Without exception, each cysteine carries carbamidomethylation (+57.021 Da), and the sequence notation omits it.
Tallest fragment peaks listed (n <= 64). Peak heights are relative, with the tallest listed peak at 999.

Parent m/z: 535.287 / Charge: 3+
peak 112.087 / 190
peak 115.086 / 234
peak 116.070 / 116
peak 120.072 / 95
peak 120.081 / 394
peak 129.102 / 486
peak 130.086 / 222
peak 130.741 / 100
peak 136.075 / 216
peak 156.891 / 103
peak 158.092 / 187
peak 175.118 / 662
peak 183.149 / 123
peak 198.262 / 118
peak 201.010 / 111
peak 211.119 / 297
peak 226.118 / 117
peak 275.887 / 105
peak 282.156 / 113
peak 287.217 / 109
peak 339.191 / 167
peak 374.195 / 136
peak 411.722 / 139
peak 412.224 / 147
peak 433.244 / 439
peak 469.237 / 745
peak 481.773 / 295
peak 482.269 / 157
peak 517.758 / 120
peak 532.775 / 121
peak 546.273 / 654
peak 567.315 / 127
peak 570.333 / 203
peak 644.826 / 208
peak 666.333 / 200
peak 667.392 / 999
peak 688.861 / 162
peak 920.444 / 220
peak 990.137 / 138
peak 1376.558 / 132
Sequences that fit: {"ARAYGFRDPGPQLR": "99%"}
Monoisotopic mass: 1602.8379 Da
Matched intensity: 62%
Bond coverage: 7 of 13
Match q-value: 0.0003
Source protein: Chromogranin-A (Chga, P10354)
Observed mass: 1602.839 Da
Order taken from the database: A1-R2, A3-F6, P11-L13
What each peak is: R-NH3 immonium at 112.087; F immonium at 120.081; Y immonium at 136.075; y1-NH3 at 158.092; y1 at 175.118; b2-NH3 at 211.119; int PQ at 226.118; b3-NH3 at 282.156; b7++ at 411.722; b7++ isotope at 412.224; b8++ at 469.237; b9++ at 517.758; b10++ at 546.273; y5 at 570.333; y11-NH3++ at 644.826; b6 at 666.333; y6 at 667.392; y12++ at 688.861; b8-NH3 at 920.444

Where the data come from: Sample: Rattus rattus. Proteins were digested with trypsin. Mass spectrometer: Q Exactive HF.